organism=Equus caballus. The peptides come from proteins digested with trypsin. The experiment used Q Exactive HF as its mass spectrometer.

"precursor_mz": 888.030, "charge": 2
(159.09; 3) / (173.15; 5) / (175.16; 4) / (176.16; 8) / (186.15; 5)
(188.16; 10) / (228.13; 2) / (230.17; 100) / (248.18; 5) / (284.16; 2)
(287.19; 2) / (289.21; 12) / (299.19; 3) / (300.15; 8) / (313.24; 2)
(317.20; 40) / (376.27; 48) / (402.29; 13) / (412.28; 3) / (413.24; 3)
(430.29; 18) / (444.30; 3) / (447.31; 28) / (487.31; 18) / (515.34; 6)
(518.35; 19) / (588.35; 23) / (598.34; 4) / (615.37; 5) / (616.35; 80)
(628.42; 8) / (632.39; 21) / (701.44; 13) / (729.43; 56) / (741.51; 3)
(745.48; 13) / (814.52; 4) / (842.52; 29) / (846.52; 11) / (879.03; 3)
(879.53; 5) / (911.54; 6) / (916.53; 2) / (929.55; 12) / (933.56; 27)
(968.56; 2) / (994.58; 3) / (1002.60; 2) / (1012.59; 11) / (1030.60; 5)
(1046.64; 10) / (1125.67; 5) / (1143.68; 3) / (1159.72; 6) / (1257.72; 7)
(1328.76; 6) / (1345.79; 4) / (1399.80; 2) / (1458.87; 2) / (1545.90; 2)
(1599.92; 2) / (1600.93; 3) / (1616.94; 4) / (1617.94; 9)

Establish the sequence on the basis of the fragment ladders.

From precursor m/z 888.030 and charge 2+, the neutral mass comes to 1774.045 Da.

The y ions, taken from the C-terminus, build up from water plus a proton (19.018):
y1 376.27: +357.25 = K(+229.16)
y2 447.31: +71.04 = A
y3 518.35: +71.04 = A
y4 632.39: +114.04 = N
y5 745.48: +113.09 = L/I
y6 846.52: +101.04 = T
y7 933.56: +87.04 = S
y8 1046.64: +113.08 = L/I
y9 1159.72: +113.08 = L/I
y 1345.79: +186.07 = possibly W, or A + D, or E + G
y 1458.87: +113.08 = L/I
How far from the last y ion to MH+? 316.18 = S with the terminal +229.16

Start at 1.007 (a proton) and follow the b series from the N-terminus:
b1 317.20: +316.19 = S with the terminal +229.16
b2 430.29: +113.09 = L/I
b3 487.31: +57.02 = G
b4 616.35: +129.04 = E
b5 729.43: +113.08 = L/I
b6 842.52: +113.09 = L/I
b7 929.55: +87.03 = S
b8 1030.60: +101.05 = T
b9 1143.68: +113.08 = L/I
b10 1257.72: +114.04 = N
b11 1328.76: +71.04 = A
b12 1399.80: +71.04 = A
From the final b ion to the full peptide (MH+, water subtracted): 357.24 = K(+229.16)

The peptide assignment is [TMT6plex]-SLGELISTLNAAK[TMT6plex], for which the calculated mass is 1774.061 Da. The steps do not tell L from I, so the letters chosen there are not shown by the ladders.

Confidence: 0.99
Peak assignments:
- y1, 376.27
- y2, 447.31
- y3, 518.35
- y4, 632.39
- y5, 745.48
- y6, 846.52
- y7, 933.56
- y8, 1046.64
- y9, 1159.72
- y11, 1345.79
- y12, 1458.87
- b1, 317.20
- b2, 430.29
- b3, 487.31
- b4, 616.35
- b5, 729.43
- b6, 842.52
- b7, 929.55
- b8, 1030.60
- b9, 1143.68
- b10, 1257.72
- b11, 1328.76
- b12, 1399.80
- y4-NH3, 615.37
- y7-NH3, 916.53
- b2-H2O, 412.28
- b4-H2O, 598.34
- b7-H2O, 911.54
- b8-H2O, 1012.59
- b9-H2O, 1125.67
- a1, 289.21
- a2, 402.29
- a4, 588.35
- a5, 701.44
- a6, 814.52
- a8, 1002.60
- prec-H2O 2+, 879.03
- prec-NH3 2+, 879.53
- int(LN), 228.13
- int(LGE), 300.15
- int(LGEL), 413.24
- whole tag, 230.17